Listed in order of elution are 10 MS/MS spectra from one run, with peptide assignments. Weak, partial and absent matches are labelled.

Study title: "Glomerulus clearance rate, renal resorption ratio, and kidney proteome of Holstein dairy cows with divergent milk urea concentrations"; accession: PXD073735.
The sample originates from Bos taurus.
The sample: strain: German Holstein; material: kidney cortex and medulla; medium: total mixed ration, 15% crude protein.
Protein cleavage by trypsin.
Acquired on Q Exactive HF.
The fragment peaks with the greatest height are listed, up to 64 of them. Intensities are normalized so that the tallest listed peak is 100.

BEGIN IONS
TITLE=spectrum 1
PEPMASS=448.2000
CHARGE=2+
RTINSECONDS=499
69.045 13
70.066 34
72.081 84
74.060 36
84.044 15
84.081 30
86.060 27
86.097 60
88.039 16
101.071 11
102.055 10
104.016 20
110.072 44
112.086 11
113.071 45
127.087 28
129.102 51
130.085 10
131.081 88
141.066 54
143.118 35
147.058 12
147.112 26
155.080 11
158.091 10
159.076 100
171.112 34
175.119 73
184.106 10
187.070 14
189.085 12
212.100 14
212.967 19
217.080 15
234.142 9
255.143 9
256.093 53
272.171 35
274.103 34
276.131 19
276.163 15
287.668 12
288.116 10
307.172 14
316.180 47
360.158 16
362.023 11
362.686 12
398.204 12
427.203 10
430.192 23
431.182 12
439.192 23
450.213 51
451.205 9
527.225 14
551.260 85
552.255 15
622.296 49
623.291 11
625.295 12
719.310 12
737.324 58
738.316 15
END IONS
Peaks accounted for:
175.119	y1+
276.163	y2+
450.213	y3+
551.260	y4+
276.131	y4++
622.296	y5+
737.324	y6+
159.076	b2+
274.103	b3+
158.091	y1-NH3+
719.310	y6-H2O+
360.158	y6-H2O++
141.066	b2-H2O+
256.093	b3-H2O+
131.081	a2+
439.192	prec-H2O++
187.070	DA internal
189.085	TD-CO internal
217.080	TD internal
288.116	TDA internal
74.060	immonium T
88.039	immonium D
112.086	immonium R-NH3
Putative peptide: GTDATC[Propionamide]TR - 99%

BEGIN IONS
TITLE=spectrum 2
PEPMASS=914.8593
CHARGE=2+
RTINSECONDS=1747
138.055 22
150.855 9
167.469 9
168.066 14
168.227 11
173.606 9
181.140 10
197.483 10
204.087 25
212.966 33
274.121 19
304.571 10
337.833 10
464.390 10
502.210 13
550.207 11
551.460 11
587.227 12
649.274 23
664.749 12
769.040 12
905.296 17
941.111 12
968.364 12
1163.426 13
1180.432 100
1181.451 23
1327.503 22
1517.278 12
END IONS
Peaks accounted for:
968.364	y8+
1180.432	y10+
1327.503	y11+
274.121	b2+
502.210	b4+
649.274	b5+
1163.426	y10-NH3+
550.207	C[Propionamide]NNF internal
Putative peptide: VC[Propionamide]NNFPDC[Propionamide]SDNSDEK - 90%

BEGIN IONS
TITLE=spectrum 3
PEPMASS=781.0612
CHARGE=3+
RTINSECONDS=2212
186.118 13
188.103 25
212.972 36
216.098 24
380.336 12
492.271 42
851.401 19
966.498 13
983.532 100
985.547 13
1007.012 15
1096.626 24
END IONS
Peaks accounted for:
983.532	y8+
492.271	y8++
1096.626	y9+
216.098	b2+
966.498	y8-NH3+
188.103	a2+
Putative peptide: NTNDANSC[Propionamide]QIIIPQNQVNRK - 60% or none of these - 40%

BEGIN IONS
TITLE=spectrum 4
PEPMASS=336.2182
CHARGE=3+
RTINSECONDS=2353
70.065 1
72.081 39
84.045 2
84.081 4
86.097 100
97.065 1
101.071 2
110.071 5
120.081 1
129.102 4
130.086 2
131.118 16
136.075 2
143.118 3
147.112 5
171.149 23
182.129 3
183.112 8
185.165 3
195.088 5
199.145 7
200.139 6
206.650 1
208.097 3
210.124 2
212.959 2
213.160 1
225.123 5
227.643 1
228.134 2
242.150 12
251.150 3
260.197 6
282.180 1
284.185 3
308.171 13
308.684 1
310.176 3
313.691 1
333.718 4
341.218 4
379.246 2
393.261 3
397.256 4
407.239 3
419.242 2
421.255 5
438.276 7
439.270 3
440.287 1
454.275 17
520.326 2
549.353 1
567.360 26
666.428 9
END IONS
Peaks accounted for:
147.112	y1+
260.197	y2+
397.256	y3+
454.275	y4+
227.643	y4++
567.360	y5+
284.185	y5++
666.428	y6+
333.718	y6++
242.150	b2+
341.218	b3+
440.287	b4+
129.102	y1-H2O+
130.086	y1-NH3+
379.246	y3-H2O+
225.123	b2-NH3+
171.149	VV-CO internal
185.165	VL-CO internal
195.088	GH internal
199.145	VV internal
200.139	QV-CO internal
213.160	VL internal
228.134	QV internal
251.150	HL internal
308.171	LGH internal
407.239	VLGH internal
421.255	LGHL internal
72.081	immonium V
84.045	immonium Q-NH3
84.081	immonium K-NH3
86.097	immonium L/I
101.071	immonium Q
110.071	immonium H
Putative peptide: LQVVLGHLK - 99%

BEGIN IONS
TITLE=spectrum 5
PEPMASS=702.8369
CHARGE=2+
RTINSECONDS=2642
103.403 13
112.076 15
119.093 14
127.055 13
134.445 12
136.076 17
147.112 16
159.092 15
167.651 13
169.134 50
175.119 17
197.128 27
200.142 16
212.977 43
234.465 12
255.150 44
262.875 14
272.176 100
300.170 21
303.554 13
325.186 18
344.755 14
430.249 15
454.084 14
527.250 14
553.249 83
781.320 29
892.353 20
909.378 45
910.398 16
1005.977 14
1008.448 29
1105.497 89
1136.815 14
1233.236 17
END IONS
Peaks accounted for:
147.112	y1+
781.320	y7+
909.378	y8+
1008.448	y9+
1105.497	y10+
553.249	y10++
300.170	b2+
892.353	y8-NH3+
272.176	a2+
169.134	PV-CO internal
197.128	PV internal
325.186	PVQ internal
159.092	immonium W
Putative peptide: WLPVQDSSTEDK - 90%

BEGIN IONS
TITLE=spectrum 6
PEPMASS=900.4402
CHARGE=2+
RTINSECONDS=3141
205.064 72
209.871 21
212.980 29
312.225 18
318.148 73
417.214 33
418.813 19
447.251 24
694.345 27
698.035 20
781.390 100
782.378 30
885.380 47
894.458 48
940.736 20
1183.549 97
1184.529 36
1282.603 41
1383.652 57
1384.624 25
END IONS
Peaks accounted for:
885.380	y7+
1183.549	y10+
1282.603	y11+
1383.652	y12+
205.064	b2+
318.148	b3+
417.214	b4+
Putative peptide: GM[Oxidation]LVTVGQLSC[Propionamide]YDQAK - 90%

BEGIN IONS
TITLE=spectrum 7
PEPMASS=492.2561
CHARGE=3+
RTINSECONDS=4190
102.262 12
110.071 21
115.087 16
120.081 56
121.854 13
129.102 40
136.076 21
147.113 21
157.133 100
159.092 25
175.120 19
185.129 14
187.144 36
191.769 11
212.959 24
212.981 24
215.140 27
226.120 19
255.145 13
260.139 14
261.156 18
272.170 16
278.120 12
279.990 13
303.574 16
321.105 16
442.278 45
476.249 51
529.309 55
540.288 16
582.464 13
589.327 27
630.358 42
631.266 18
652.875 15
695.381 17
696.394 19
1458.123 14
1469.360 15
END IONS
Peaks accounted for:
175.120	y1+
272.170	y2+
442.278	y4+
529.309	y5+
630.358	y6+
215.140	b2+
631.266	b5+
255.145	y2-NH3+
187.144	a2+
159.092	immonium W
Putative peptide: ITWDDLTTSGLPR - 99%

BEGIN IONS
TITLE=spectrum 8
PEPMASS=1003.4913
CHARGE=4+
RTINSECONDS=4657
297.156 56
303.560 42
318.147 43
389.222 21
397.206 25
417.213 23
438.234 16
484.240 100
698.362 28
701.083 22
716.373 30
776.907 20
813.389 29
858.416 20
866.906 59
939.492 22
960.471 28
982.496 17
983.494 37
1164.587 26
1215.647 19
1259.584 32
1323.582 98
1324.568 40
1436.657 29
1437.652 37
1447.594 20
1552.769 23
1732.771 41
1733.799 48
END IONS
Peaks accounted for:
397.206	y3+
484.240	y4+
698.362	y6+
813.389	y7+
960.471	y8+
1323.582	y11+
1436.657	y12+
866.906	y15++
318.147	b3+
417.213	b4+
716.373	b7+
776.907	b15++
1259.584	y11-CH4SO+
389.222	a4+
297.156	PAQ internal
1437.652	y12+ isotope
Putative peptide: VM[Oxidation]AVDALVTSHPLTTPADEVNTPAQISEM[Oxidation]FDTISYSK - 90%

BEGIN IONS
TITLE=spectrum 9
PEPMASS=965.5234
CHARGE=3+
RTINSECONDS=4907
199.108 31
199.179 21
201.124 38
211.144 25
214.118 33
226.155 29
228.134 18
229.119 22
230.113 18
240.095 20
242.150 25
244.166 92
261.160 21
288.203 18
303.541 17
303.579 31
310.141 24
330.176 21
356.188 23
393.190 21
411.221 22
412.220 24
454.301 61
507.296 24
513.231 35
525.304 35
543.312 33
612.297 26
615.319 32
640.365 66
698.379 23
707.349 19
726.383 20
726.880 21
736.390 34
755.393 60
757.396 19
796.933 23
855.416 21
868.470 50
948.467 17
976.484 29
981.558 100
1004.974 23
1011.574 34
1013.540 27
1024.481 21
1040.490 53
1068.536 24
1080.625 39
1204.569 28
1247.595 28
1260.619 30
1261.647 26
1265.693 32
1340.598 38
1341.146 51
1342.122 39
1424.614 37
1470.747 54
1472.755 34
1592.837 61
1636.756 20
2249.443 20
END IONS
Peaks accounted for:
244.166	y2+
454.301	y4+
640.365	y6+
755.393	y7+
868.470	y8+
981.558	y9+
1080.625	y10+
1265.693	y12+
1592.837	y15+
796.933	y15++
543.312	b6+
1011.574	b10+
226.155	y2-H2O+
412.220	b5-H2O+
525.304	b6-H2O+
242.150	VAA internal
513.231	PTEGQ internal
612.297	PTEGQV internal
Putative peptide: STVAALLQNLYQPTEGQVLLDGEPLPK - 90%

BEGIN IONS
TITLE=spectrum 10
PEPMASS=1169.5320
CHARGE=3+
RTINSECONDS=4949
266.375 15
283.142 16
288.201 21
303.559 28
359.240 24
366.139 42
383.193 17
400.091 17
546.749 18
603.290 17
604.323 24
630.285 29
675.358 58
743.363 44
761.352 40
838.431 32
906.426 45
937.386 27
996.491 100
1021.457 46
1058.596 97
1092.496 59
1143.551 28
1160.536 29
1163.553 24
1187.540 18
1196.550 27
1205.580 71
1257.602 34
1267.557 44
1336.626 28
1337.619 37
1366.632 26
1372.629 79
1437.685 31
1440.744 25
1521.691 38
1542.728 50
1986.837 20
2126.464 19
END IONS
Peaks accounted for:
288.201	y2+
359.240	y3+
604.323	y5+
675.358	y6+
838.431	y7+
996.491	y9+
1143.551	y10+
1257.602	y11+
1372.629	y12+
1542.728	y14+
630.285	b6+
743.363	b7+
906.426	b8+
1021.457	b9+
1092.496	b10+
546.749	b10++
1205.580	b11+
603.290	b11++
1336.626	b12+
1521.691	b14+
761.352	b14++
1337.619	b12+ isotope
Putative peptide: REDSAALYDAIMNAGQEEGIDNFGTYAMNALR - 99%